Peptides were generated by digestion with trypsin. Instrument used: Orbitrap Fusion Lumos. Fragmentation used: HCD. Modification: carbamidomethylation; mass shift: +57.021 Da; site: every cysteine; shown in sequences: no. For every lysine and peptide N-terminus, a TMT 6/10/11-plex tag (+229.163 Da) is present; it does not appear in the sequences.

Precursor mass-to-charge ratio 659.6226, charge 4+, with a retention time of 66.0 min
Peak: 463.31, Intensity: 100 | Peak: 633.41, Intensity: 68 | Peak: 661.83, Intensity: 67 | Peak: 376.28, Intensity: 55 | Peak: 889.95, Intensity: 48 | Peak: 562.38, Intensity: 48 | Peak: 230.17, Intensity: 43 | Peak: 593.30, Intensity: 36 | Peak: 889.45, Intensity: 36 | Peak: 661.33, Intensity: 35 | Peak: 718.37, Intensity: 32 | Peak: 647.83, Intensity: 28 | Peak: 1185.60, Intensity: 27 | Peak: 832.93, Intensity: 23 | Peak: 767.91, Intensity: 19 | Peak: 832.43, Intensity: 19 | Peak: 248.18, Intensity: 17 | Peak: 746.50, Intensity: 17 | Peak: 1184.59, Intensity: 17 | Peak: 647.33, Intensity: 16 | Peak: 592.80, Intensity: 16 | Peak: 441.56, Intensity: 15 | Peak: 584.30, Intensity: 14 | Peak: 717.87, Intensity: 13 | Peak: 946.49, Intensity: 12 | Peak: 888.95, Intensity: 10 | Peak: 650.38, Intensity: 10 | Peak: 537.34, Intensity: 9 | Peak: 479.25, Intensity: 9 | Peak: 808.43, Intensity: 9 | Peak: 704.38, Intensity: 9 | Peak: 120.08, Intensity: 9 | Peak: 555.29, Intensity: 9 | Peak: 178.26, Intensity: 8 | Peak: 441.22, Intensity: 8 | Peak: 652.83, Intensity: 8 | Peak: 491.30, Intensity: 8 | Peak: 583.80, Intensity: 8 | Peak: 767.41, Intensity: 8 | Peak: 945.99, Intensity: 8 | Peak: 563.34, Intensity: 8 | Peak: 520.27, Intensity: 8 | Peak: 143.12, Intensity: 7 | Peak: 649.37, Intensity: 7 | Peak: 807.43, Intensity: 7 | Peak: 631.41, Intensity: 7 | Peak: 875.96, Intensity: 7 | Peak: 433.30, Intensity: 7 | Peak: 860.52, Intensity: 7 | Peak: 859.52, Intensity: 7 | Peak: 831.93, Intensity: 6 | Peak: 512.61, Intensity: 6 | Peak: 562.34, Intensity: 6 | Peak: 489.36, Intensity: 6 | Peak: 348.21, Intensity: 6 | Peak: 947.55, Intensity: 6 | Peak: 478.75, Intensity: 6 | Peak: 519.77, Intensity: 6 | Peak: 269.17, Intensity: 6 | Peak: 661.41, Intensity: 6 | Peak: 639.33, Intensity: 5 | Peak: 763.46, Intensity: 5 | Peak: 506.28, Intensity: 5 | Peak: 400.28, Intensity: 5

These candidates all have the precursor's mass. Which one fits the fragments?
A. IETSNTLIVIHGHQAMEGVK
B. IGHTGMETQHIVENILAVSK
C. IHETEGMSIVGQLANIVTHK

B
Series b and y, matched ions: 5 for A, 17 for B and 1 for C.

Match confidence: 0.99
Identified fragments: tag ion at 230.17, b3 2+ at 269.17, b5 2+ at 348.21, y1 at 376.28, b2 at 400.28, b10 3+ at 441.22, y2 at 463.31, b8-H2O 2+ at 519.77, b8-H2O 2+ isotope at 520.27, b3 at 537.34, y3 at 562.38, b9-H2O 2+ at 583.80, b9 2+ at 592.80, y4 at 633.41, b10 2+ at 661.33, b11 2+ at 717.87, y5 at 746.50, b12 2+ at 767.41, b6-H2O at 808.43, b13 2+ at 831.93, b14 2+ at 888.95, b9 at 1184.59